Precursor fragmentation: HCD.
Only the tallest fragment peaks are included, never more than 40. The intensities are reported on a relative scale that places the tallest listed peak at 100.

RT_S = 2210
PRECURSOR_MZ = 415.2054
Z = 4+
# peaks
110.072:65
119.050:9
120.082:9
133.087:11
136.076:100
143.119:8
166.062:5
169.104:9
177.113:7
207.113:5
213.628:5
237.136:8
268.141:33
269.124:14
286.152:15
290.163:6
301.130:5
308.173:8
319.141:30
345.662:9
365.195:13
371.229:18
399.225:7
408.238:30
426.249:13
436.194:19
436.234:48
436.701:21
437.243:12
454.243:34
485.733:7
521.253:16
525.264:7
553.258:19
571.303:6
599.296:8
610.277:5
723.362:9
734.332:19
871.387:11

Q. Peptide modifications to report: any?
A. Modifications to report: none.

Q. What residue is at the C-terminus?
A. Residue: tyrosine (Y).

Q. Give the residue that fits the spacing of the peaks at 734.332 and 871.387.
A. The match is histidine (H): gap 137.055, residue mass 137.059.

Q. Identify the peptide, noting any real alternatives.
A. ERPAYAVHGNMLHY (0.99)

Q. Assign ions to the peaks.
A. 319.141 y2, 734.332 y6, 871.387 y7, 485.733 y8^2, 521.253 y9^2, 286.152 b2, 454.243 b4, 301.130 y2-H2O, 268.141 b2-H2O, 269.124 b2-NH3, 365.195 b3-H2O, 436.234 b4-H2O, 599.296 b5-H2O, 426.249 a4, 237.136 internal VH, 308.173 internal AVH, 110.072 imm. H, 136.076 imm. Y